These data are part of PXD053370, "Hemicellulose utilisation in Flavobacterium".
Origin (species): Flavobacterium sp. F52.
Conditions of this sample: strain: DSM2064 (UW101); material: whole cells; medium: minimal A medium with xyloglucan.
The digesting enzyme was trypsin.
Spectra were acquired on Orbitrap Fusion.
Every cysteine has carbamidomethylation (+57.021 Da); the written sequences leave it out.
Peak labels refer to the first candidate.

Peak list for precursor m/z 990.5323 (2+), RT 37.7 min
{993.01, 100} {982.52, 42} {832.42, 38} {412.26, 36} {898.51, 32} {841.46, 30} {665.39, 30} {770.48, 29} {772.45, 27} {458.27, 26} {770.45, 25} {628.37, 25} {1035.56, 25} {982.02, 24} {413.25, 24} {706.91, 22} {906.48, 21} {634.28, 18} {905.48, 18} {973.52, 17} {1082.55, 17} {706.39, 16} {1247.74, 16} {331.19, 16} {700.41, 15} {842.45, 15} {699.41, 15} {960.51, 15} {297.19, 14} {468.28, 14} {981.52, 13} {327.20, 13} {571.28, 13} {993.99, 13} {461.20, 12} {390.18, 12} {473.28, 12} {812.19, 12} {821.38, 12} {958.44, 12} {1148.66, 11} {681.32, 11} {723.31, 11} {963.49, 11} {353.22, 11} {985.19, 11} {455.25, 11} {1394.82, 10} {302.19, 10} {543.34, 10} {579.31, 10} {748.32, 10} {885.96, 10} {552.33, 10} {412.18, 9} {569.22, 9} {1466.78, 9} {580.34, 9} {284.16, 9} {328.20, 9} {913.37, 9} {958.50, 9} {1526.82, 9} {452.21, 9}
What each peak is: 458.27 = y4, 628.37 = y6 +LG, 699.41 = y7 +A, 770.45 = y8 +A, 898.51 = y9 +Q, 1035.56 = y10 +H, 1148.66 = y11 +L, 1247.74 = y12 +V, 841.46 = y16^2, 905.48 = y17^2 +Q, 455.25 = b5, 832.42 = b8 +DYV, 1082.55 = b10 +LH, 981.52 = precursor-18^2, 982.02 = precursor-17^2, 284.16 = int SVP, 982.52 = precursor-17^2 isotope
Best match: AVQGVDYVLHQAALGSVPR (99%)
Calculated mass: 1979.0589 Da
Mass error: -4.4 ppm
Cleavages seen: 11 of 18
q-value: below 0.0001
Neutral mass: 1979.050 Da
Residues whose order the peaks leave open: A1-V2, G4-V5, D6-Y7, L14-G15, S16-R19